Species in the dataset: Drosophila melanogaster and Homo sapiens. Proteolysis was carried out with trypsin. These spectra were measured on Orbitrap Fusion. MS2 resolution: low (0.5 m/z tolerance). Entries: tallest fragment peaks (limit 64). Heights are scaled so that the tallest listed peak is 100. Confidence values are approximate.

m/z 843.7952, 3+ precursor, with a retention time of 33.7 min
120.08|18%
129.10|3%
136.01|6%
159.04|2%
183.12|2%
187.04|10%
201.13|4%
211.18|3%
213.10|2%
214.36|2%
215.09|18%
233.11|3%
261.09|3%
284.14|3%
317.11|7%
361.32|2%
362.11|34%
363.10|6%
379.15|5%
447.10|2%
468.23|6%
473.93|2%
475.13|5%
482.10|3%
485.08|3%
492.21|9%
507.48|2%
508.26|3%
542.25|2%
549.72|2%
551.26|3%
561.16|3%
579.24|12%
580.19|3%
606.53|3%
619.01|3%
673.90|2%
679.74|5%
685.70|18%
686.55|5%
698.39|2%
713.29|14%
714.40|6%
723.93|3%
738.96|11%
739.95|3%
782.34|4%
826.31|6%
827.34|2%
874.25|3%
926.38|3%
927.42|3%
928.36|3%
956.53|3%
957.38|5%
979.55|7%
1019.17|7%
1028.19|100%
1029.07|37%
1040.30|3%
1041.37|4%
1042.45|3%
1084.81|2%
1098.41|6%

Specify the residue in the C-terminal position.
Lysine, K.

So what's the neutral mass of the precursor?
2528.364 Da, the result of (m/z minus 1.00728) times 3.

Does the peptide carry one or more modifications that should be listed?
No modifications to list.

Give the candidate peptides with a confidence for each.
DVFLPPLALSPPAIGSQIGTSPSHK
Confidence in the match: high

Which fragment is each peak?
120.08	immonium F
187.04	a_2
215.09	b_2
284.14	y_2
362.11	b_3
363.10	b_3 M+1
468.23	y_4
475.13	b_4
549.72	y_11^2
685.70	y_21^3
713.29	y_7
714.40	y_7 M+1
738.96	y_15^2
826.31	y_8
827.34	y_8 M+1
1028.19	y_21^2
1098.41	y_11

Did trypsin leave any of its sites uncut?
Count: 0.

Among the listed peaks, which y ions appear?
y2, y4, y7, y8, y11, y15 and y21.